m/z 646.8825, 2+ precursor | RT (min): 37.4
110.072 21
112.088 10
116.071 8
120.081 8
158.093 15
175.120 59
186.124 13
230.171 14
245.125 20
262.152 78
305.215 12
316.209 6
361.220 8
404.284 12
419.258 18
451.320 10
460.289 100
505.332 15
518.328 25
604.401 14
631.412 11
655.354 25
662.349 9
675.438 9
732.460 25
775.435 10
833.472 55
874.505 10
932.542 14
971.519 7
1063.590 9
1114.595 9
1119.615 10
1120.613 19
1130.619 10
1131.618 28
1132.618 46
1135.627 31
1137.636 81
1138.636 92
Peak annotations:
175.120 y1 +R
262.152 y2 +S
361.220 y3 +V
460.289 y4 +V
662.349 y6 +SD
775.435 y7 +L
874.505 y8 +V
419.258 b1 +(tmtpro)-N
518.328 b2 +V
631.412 b3 +L
833.472 b5 +SD
932.542 b6 +V
158.093 y1-NH3
245.125 y2-NH3
112.088 imm. R-NH3
305.215 intact tag
Best hit: (tmtpro)-NVLSDVVSR
Assignment confidence: 99%
PTMs: a TMTpro tag on the N-terminus
Molecular formula: C49[13C]7H98N14[15N]2O18
Share of listed intensity explained: 46%
Bonds covered: 7 of 8
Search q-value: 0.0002
Protein: Aldehyde oxidase 3 (Aox3, G3X982)
Precursor neutral mass: 1291.750 Da

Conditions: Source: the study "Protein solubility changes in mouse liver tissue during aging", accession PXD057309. This sample is of Mus musculus origin. Conditions of this sample: run type: fraction series; material: liver; fraction: 40. Digestion: trypsin. Data were collected with HCD fragmentation on Orbitrap Exploris 480.